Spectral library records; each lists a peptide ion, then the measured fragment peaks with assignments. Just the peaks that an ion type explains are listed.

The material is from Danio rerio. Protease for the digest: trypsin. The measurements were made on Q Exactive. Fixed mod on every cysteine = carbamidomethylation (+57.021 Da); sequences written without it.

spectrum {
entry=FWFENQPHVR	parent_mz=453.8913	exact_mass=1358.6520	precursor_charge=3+
[101.071, 31] immonium Q,
[102.055, 28] immonium E,
[110.072, 41] immonium H,
[120.081, 1000] immonium F,
[158.092, 24] y1-17,
[159.091, 153] immonium W,
[175.119, 183] y1,
[235.118, 33] internal-PH,
[243.110, 25] internal-NQ,
[249.123, 116] internal-FE-28,
[274.186, 50] y2,
[277.118, 72] internal-FE,
[306.160, 151] a2,
[310.171, 20] y5-17^2,
[334.152, 40] b2,
[391.160, 22] internal-FEN,
[411.246, 32] y3,
[491.271, 39] y4-17,
[508.298, 297] y4,
[619.331, 20] y5-17,
[636.354, 29] y5,
[733.373, 26] y6-17,
[750.398, 104] y6,
[862.409, 17] y7-17,
[879.440, 68] y7,
[1026.502, 18] y8
}
ID confidence: 99%

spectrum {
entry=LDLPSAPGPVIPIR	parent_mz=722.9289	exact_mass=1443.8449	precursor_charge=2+
[175.118, 131] y1,
[201.123, 137] a2,
[229.117, 232] b2,
[238.118, 273] internal-PSA-18,
[256.128, 167] internal-PSA,
[314.206, 61] a3,
[326.171, 76] internal-DLP,
[351.201, 93] internal-PGPV,
[368.228, 59] y3-17,
[385.254, 223] y3,
[424.770, 77] y8^2,
[464.287, 73] internal-PGPVI,
[498.341, 63] y4,
[694.461, 77] y6,
[751.477, 98] y7,
[848.532, 1000] y8,
[919.570, 94] y9,
[1006.601, 135] y10,
[1103.654, 269] y11
}
ID confidence: 99%

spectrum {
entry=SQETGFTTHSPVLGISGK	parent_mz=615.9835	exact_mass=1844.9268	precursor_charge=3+
[129.102, 500] y1-18,
[130.086, 216] y1-17,
[147.113, 276] y1,
[187.108, 251] y2-17,
[199.071, 222] b2-17,
[204.134, 397] y2,
[216.098, 1000] b2,
[291.166, 631] y3,
[397.245, 207] internal-SPVL,
[461.271, 263] y5,
[574.358, 260] y6,
[770.476, 461] y8,
[857.511, 312] y9,
[994.563, 189] y10
}
ID confidence: 99%

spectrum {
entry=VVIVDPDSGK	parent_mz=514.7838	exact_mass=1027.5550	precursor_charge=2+
[72.081, 1000] immonium V,
[84.081, 197] immonium K-17,
[86.097, 834] immonium L/I,
[129.102, 237] y1-18,
[130.086, 77] y1-17,
[147.113, 104] y1,
[171.149, 334] a2,
[187.108, 38] y2-17,
[199.144, 170] b2,
[204.134, 86] y2,
[291.167, 84] y3,
[503.244, 264] y5,
[618.271, 48] y6,
[717.342, 76] y7,
[830.425, 56] y8
}
ID confidence: 99%

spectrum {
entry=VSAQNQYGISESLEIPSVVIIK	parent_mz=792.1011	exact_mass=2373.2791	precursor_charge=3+
[169.097, 43] b2-18,
[187.107, 122] b2,
[240.134, 43] b3-18,
[260.197, 129] y2,
[266.149, 129] internal-PSV-18,
[284.159, 197] internal-PSV,
[286.104, 238] internal-SES-18,
[304.113, 50] internal-SES,
[312.154, 75] internal-ISE-18,
[330.167, 43] internal-ISE,
[373.282, 124] y3,
[383.229, 434] internal-PSVV,
[472.348, 128] y4,
[496.313, 369] internal-PSVVI,
[500.244, 51] b5,
[609.398, 165] internal-PSVVII,
[611.277, 97] b6-17,
[628.301, 90] b6,
[658.447, 41] y6,
[755.501, 1000] y7,
[774.346, 46] b7-17,
[831.362, 83] b8-17,
[848.386, 89] b8,
[849.387, 89] b8 M+1,
[868.588, 187] y8,
[944.440, 93] b9-17,
[961.469, 124] b9,
[997.634, 243] y9,
[1247.559, 39] b12-17
}
ID confidence: 99%

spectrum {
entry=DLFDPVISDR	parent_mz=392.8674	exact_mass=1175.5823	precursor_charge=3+
[86.097, 1000] immonium L/I,
[88.040, 29] a1,
[120.081, 499] immonium F,
[158.092, 43] y1-17,
[169.133, 94] internal-PV-28,
[175.118, 225] y1,
[197.128, 56] internal-PV,
[201.123, 364] a2,
[213.086, 39] internal-DP,
[229.118, 115] b2,
[233.164, 117] internal-LF-28,
[235.107, 26] internal-FD-28,
[261.159, 24] internal-LF,
[263.102, 33] internal-FD,
[273.118, 31] y2-17,
[312.155, 25] internal-DPV,
[360.152, 37] y3-17,
[376.183, 20] b3,
[377.177, 216] y3,
[490.261, 307] y4,
[588.262, 21] b5,
[589.334, 29] y5,
[686.382, 34] y6
}
ID confidence: 99%